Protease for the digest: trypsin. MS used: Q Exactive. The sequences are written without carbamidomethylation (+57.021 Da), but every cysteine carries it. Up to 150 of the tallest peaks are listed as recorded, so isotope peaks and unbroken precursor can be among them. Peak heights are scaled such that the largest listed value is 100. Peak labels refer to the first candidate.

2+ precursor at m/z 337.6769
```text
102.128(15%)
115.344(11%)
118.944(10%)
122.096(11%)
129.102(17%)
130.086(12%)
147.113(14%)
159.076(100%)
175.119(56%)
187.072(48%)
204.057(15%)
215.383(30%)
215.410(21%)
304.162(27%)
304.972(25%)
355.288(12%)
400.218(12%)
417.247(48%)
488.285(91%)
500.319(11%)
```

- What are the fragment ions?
  147.113 → y(1) +K
417.247 → y(4) +AQA
488.285 → y(5) +A
187.072 → b(2) +DA
129.102 → y(1)-H2O
130.086 → y(1)-NH3
400.218 → y(4)-NH3
159.076 → a(2)

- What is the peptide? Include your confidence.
  DAAAQAK, probability 95%

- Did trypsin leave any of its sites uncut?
  It has none.

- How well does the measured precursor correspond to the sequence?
  -0.4 ppm, based on a calculated m/z of 337.6770.